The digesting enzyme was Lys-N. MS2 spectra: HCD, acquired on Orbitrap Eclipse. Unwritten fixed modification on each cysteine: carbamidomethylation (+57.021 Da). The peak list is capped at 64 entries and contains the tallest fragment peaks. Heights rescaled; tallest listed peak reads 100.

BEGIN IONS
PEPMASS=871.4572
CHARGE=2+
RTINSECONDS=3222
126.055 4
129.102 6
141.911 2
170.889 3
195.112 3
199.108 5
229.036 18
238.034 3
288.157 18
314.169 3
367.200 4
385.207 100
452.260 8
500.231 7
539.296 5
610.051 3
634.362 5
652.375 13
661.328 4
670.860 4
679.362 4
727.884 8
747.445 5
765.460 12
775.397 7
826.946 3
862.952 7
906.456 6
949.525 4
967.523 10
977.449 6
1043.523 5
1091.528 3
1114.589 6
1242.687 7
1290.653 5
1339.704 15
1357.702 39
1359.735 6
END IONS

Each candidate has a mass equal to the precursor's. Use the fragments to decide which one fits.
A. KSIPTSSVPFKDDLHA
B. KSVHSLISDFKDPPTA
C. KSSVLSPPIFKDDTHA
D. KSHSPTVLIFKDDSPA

Answer B: KSVHSLISDFKDPPTA. The counts of b and y ions that match are 1 for A, 17 for B, 2 for C and 1 for D.

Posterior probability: 0.99
Ions assigned: {"195.112": "internal PP", "199.108": "b2-NH3", "288.157": "y3", "367.200": "y4-H2O", "385.207": "y4", "452.260": "b4", "500.231": "y5", "539.296": "b5", "634.362": "b6-H2O", "652.375": "b6", "679.362": "b12++", "727.884": "b13++", "747.445": "b7-H2O", "765.460": "b7", "775.397": "y7", "826.946": "b15++", "862.952": "parent-NH3++", "949.525": "b9-H2O", "967.523": "b9", "977.449": "y9", "1114.589": "b10", "1242.687": "b11", "1290.653": "y12", "1339.704": "b12-H2O", "1357.702": "b12"}